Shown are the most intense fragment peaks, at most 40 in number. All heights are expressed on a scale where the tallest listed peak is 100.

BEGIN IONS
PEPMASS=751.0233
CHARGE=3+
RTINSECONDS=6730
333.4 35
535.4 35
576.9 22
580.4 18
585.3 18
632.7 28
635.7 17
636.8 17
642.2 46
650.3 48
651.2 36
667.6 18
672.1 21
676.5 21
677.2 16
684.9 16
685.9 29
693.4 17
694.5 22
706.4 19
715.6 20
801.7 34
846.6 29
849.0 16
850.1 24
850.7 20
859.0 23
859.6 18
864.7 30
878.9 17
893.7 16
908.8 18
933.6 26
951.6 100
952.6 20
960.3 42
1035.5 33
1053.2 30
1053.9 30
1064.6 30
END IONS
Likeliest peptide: QSNSKYAASSYLSLTDSDWK, 90%
Mods: none
Elemental formula: C98H147N25O36
Monoisotopic mass: 2250.0441 Da
Neutral mass: 2250.048 Da
Order taken from the database: Q1-Y11, L14-T15, S17-D18, W19-K20
Marked peaks: 333.4 -> y2, 535.4 -> y4, 650.3 -> y5, 694.5 -> b13++, 801.7 -> b15++, 846.6 -> y7-H2O, 850.1 -> b16-H2O++, 859.0 -> b16++, 864.7 -> y7, 893.7 -> b17-H2O++, 933.6 -> y8-H2O, 951.6 -> y8, 952.6 -> y8 iso1, 960.3 -> b18++, 1053.2 -> b19++ or y19-H2O++, 1064.6 -> y9

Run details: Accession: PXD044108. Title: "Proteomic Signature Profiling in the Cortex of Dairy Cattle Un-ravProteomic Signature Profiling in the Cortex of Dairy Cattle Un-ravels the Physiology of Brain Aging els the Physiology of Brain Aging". Sample organism: Bos taurus. Sample details: material: brain cortex; health: healthy; treatment: aged (16-24 years). Proteins were digested with trypsin. Fragment spectra were generated by CID and measured on LTQ Orbitrap. The fragment scans are low resolution (about ±0.5 m/z).